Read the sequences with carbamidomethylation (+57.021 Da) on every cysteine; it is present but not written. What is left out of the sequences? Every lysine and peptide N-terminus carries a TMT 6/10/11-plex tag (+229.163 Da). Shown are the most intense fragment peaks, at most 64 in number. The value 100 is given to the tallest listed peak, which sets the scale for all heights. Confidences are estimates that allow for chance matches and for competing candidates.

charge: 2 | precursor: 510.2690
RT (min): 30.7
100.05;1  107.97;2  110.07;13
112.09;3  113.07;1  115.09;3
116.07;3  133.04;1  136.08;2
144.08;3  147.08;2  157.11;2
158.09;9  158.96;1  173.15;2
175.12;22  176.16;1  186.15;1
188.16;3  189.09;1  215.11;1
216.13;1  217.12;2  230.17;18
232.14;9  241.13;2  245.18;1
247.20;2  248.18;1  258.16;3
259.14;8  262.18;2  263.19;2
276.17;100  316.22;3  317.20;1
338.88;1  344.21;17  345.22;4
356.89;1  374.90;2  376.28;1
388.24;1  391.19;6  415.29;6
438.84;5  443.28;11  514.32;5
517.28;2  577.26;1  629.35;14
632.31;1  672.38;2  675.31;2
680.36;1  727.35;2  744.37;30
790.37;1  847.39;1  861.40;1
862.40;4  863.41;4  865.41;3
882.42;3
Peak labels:
y1	175.12
y2	276.17
y3	391.19
y5	577.26
b1	344.21
b2	443.28
b3	514.32
b4	629.35
b5	744.37
y1-H2O	157.11
y1-NH3	158.09
y2-H2O	258.16
y2-NH3	259.14
b5-NH3	727.35
a1	316.22
a2	415.29
imm R-NH3	112.09
whole tag	230.17
Sequence: NVADDTR
Posterior probability: 99%
Formula: C38[13C]4H71N12[15N]O16 | Monoisotopic mass: 1018.5246 Da | Share of listed intensity explained: 70% | Bond coverage: 6 of 6 | Observed mass: 1018.523 Da | Residues whose order the peaks leave open: none

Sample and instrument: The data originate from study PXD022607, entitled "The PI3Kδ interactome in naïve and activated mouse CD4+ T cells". Sample species: Mus musculus. Conditions of this sample: material: CD4+ T cell blasts; extract: streptavidin affinity purification; mixed: p110δ-AviTag vs control pull-down, unstimulated vs TCR-stimulated. Enzyme used for proteolysis: trypsin. The mass spectrometer used was Q Exactive Plus, with HCD as the fragmentation method.